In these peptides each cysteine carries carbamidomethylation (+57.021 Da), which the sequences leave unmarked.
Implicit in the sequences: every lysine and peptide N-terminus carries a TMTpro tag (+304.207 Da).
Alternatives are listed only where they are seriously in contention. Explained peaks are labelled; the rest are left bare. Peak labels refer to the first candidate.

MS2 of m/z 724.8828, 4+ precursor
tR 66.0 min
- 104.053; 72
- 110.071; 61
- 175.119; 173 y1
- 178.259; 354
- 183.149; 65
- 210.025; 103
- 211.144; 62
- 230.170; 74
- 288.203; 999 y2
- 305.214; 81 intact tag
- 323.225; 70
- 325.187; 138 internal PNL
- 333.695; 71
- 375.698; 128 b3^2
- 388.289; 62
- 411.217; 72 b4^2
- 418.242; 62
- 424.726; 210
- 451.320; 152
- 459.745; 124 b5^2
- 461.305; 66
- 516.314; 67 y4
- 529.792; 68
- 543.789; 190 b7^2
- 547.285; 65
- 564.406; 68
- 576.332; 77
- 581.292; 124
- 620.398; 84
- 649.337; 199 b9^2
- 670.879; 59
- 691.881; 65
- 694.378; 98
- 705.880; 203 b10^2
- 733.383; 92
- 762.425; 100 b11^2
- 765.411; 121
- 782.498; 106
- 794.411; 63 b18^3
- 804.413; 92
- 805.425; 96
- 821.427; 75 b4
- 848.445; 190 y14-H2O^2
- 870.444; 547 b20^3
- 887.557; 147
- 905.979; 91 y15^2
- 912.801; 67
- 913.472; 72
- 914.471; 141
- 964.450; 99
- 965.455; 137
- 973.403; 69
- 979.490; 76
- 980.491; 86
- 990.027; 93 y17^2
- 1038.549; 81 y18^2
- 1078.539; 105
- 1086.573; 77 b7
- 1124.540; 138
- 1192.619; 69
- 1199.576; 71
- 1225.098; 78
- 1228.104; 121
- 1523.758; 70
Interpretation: RCEAPPAPNLLLTCDRPDLDLR (0.90)
PTMs: only the fixed ones
Theoretical neutral mass: 2895.5020 Da
Precursor error: +0.0 ppm
Backbone bonds with an ion: 10 of 21
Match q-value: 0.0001
Protein's organism: Mus musculus
Neutral mass: 2895.502 Da
Likely co-fragmented peptide: GVDSQGMLLCASVEGVSR (3+), giving y4 418.242, b2 461.305, y5 547.285, b3 576.332, y7 733.383, y9 964.450, b7 979.490, b12 1523.758

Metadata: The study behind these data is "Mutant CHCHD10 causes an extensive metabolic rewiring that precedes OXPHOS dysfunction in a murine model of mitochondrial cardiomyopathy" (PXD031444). Organism(s): Mus musculus. Peptides were produced with trypsin as the protease. Tandem mass spectra were obtained on Orbitrap Fusion Lumos by means of HCD fragmentation.